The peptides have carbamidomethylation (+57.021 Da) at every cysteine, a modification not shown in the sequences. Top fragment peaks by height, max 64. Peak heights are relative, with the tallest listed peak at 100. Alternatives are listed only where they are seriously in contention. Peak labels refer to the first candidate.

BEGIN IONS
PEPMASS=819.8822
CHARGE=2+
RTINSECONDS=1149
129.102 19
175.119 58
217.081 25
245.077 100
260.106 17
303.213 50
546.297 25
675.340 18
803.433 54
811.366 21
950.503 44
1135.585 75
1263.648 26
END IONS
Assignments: {"245.077": "b(2)", "1135.585": "y(9)", "175.119": "y(1)", "803.433": "y(6)", "303.213": "y(2)", "950.503": "y(7)", "1263.648": "y(10)", "546.297": "y(4)", "217.081": "a(2)", "811.366": "p-NH3 2+", "675.340": "y(5)", "260.106": "MQ internal"}
First choice: DEMQGQFKENEKR (prob. 99%)
Formula: C67H107N21O25S
Monoisotopic mass: 1637.7468 Da
Precursor mass error: +1.9 ppm
Bonds covered: 9 of 12
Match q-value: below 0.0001
Protein's organism: Dreissena polymorpha
Precursor neutral mass: 1637.750 Da

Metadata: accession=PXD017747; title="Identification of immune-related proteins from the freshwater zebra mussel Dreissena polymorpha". Taxonomy: Dreissena polymorpha. Proteins were subjected to digestion with trypsin. Instrument for these spectra: Q Exactive HF.